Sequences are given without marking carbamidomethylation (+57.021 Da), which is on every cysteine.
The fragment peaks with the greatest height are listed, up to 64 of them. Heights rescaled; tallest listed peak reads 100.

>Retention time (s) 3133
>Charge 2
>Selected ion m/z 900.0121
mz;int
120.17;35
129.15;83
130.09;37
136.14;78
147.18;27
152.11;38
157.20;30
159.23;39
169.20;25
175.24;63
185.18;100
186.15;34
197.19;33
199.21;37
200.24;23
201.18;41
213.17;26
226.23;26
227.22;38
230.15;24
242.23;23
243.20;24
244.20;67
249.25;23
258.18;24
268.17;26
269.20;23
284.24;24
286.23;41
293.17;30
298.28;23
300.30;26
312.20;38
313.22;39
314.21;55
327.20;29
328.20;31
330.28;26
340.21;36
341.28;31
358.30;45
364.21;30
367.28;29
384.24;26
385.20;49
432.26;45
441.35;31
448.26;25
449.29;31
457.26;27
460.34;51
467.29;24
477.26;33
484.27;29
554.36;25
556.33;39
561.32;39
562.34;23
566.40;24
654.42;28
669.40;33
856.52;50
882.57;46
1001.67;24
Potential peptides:
1. LAEYIAQQLNVVVNPK	very likely
PTMs: none
Formula: C82H135N21O24
Calculated monoisotopic mass: 1797.9989 Da
Cleavages seen: 9 of 15
Source protein: Glycogen phosphorylase (glgP, P0AC86)
Position in protein: 527-542
Measured neutral mass: 1798.010 Da
Stretches of unproven order: L1-A2, I5-Q8, L9-V11
Annotation:
- y1-H2O, 129.15
- immonium Y, 136.14
- y1, 147.18
- a2, 157.20
- b2, 185.18
- y2-H2O, 226.23
- y2, 244.20
- a3, 286.23
- b3, 314.21
- y3-H2O, 340.21
- y3, 358.30
- a4, 449.29
- y4, 457.26
- b4, 477.26
- y5, 556.33
- y8, 882.57

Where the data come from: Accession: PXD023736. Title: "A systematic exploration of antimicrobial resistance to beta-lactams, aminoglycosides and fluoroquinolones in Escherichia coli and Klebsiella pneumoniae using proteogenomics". The sample material stems from Escherichia coli. Overnight Mueller-Hinton II broth cultures pelleted; lysis in deoxycholate buffer with heat and sonication, reduction, alkylation, acetone precipitation, trypsin digestion; nano-LC C18 90-min gradient, Orbitrap Fusion Lumos DDA, HCD with ion trap MS/MS. Digestion was done with trypsin. Run on Orbitrap Fusion Lumos, fragmented with HCD. The fragment scans are low resolution (about ±0.5 m/z).